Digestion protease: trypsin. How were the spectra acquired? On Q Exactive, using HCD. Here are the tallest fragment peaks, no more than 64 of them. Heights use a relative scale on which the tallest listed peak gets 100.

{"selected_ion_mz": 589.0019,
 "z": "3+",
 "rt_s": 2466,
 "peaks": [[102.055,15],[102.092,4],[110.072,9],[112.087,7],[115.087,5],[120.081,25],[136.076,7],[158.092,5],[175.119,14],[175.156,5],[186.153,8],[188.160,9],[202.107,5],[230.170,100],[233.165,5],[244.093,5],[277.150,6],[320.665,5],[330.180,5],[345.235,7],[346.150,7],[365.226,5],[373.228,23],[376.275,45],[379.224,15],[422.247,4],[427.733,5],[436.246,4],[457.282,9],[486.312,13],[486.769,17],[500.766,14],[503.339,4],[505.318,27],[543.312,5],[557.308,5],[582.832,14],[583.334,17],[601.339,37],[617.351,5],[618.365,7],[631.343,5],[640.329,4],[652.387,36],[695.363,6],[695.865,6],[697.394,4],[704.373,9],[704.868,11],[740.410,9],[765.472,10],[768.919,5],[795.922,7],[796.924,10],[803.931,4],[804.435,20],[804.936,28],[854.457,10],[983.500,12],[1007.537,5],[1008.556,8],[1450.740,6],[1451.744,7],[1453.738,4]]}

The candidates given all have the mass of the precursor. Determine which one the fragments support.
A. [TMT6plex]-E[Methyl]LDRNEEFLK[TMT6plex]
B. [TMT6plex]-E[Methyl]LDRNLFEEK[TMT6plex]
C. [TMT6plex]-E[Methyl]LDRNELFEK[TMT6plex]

[TMT6plex]-E[Methyl]LDRNELFEK[TMT6plex], choice C.

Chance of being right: 0.90
Labelled peaks: {"102.055": "Imm-E", "112.087": "Imm-R-NH3", "120.081": "Imm-F", "230.170": "whole tag", "244.093": "int NE", "345.235": "a1", "373.228": "b1", "376.275": "y1", "379.224": "b4++", "427.733": "b5-NH3++", "436.246": "b5++", "486.312": "b2", "500.766": "b6++", "505.318": "y2", "557.308": "b7++", "582.832": "y7++", "583.334": "y7++ M+1", "601.339": "b3", "631.343": "y8-H2O++", "652.387": "y3", "695.363": "b9++", "695.865": "b9++ M+1", "740.410": "b4-NH3", "765.472": "y4", "854.457": "b5-NH3", "983.500": "b6-NH3", "1008.556": "y6"}